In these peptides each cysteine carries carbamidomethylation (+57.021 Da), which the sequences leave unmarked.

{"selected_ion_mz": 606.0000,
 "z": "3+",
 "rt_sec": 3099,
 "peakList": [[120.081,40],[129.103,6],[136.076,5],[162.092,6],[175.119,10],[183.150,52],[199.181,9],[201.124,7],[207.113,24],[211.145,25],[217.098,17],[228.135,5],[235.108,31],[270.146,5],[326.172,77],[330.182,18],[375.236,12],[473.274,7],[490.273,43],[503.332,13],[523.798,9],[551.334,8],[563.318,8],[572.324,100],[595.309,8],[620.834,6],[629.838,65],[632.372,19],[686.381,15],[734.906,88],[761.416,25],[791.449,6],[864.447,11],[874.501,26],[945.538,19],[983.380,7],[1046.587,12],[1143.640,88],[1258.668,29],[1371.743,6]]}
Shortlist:
1. FSIPLDPTALEEKSLR	confident, 99%
Mods: none | Elemental formula: C82H134N20O26 | Intensity explained: 94% | Species: Homo sapiens
Peak annotations:
m/z 120.081: F immonium
m/z 175.119: y1
m/z 183.150: IP-CO internal
m/z 201.124: SI internal
m/z 207.113: a2
m/z 211.145: IP internal
m/z 217.098: b2-H2O
m/z 235.108: b2
m/z 270.146: PTA internal
m/z 326.172: PLD internal
m/z 330.182: b3-H2O
m/z 375.236: y3
m/z 473.274: y8^2
m/z 490.273: y13^3
m/z 503.332: y4
m/z 523.798: y9^2
m/z 563.318: y10-H2O^2
m/z 572.324: y10^2
m/z 595.309: PLDPTA internal
m/z 620.834: y11-H2O^2
m/z 629.838: y11^2
m/z 632.372: y5
m/z 686.381: y12^2
m/z 734.906: y13^2
m/z 761.416: y6
m/z 791.449: y14^2
m/z 874.501: y7
m/z 945.538: y8
m/z 1046.587: y9
m/z 1143.640: y10
m/z 1258.668: y11
m/z 1371.743: y12

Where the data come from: The material is from Homo sapiens. Enzymatic digestion was performed using trypsin. Fragment ions were generated by HCD.